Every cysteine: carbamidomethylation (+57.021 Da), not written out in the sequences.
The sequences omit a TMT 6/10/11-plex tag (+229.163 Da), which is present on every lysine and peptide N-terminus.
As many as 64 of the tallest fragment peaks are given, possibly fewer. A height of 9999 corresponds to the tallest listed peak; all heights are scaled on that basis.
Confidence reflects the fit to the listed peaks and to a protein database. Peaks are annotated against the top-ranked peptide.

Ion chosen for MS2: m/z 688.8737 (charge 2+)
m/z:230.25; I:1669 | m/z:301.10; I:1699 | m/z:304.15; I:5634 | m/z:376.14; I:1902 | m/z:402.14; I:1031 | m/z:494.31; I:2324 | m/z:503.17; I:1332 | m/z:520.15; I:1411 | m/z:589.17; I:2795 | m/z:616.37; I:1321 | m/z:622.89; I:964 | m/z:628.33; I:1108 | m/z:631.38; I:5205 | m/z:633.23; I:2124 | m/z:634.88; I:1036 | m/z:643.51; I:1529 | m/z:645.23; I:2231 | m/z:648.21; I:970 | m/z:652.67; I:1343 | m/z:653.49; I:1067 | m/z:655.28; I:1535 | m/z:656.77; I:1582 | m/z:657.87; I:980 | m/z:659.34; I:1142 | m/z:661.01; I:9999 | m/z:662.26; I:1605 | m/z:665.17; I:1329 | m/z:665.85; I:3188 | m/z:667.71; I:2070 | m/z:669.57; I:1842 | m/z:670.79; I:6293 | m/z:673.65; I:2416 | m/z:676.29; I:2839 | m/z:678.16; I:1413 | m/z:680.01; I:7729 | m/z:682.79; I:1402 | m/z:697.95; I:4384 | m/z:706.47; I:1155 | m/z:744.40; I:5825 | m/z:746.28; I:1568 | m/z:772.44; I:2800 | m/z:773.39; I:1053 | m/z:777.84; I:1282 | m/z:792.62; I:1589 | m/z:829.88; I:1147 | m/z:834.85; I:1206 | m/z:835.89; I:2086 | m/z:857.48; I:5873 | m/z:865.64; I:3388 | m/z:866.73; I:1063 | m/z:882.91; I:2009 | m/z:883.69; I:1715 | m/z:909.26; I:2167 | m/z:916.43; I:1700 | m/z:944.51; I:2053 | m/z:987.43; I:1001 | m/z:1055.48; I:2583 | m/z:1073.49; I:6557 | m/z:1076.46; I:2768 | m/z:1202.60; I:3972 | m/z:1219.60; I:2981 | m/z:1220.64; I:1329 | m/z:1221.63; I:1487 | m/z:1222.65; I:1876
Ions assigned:
304.15: y2 +ER
520.15: y4 +SE
633.23: y5 +I
746.28: y6 +I
916.43: y8 +GI
1076.46: y9 +C
301.10: b1 +A
631.38: b4 +CGI
744.40: b5 +I
857.48: b6 +I
944.51: b7 +S
1073.49: b8 +E
1202.60: b9 +E
503.17: y4-NH3
1055.48: b8-H2O
680.01: p-H2O++
Peptide: ACGIIISEER
Chance of being right: 0.99
Modifications: only the fixed ones; Calculated mass: 1375.7332 Da; Mass error: -0.3 ppm; Share of listed intensity explained: 38%; Backbone bonds with an ion: 8 of 9; Species: Saccharomyces cerevisiae; Order not shown by the fragments: G3-I4

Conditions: Sampled organism(s): Saccharomyces cerevisiae. Sample details: run type: fraction series; method: TMT 2-plex, multinotch SPS-MS3, Orbitrap Fusion; fraction: super-fraction 9. The fragment scans are low resolution (about ±0.5 m/z).